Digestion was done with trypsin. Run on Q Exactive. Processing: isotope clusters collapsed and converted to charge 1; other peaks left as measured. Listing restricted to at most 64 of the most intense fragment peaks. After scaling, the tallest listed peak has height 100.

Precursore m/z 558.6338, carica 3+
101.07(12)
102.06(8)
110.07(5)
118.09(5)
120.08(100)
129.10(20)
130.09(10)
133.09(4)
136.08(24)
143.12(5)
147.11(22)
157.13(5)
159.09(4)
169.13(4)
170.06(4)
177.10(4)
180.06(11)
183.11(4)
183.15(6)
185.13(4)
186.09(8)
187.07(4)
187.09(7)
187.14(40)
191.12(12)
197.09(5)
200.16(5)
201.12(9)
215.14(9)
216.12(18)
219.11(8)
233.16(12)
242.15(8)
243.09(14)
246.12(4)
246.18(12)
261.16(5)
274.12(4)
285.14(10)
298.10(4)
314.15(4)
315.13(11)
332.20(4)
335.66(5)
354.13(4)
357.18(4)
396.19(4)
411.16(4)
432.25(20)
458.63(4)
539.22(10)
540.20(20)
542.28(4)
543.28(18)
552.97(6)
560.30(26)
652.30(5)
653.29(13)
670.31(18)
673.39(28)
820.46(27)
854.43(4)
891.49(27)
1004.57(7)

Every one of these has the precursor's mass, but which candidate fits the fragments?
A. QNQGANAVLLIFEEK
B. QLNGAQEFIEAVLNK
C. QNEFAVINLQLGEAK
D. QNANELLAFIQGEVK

The answer is D, QNANELLAFIQGEVK.

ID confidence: 0.99
Assignments:
  147.11 y1
  246.18 y2
  432.25 y4
  560.30 y5
  673.39 y6
  820.46 y7
  891.49 y8
  1004.57 y9
  314.15 b3
  670.31 b6
  854.43 b8
  129.10 y1-H2O
  130.09 y1-NH3
  543.28 y5-NH3
  411.16 b4-NH3
  539.22 b5-H2O
  540.20 b5-NH3
  652.30 b6-H2O
  653.29 b6-NH3
  101.07 a1
  157.13 int LA-CO
  185.13 int LA
  186.09 int NA
  187.07 int GE
  191.12 int AF-CO
  219.11 int AF
  233.16 int FI-CO
  242.15 int IQ
  261.16 int FI
  315.13 int ANE
  332.20 int LAF
  357.18 int NEL
  102.06 E immonium
  120.08 F immonium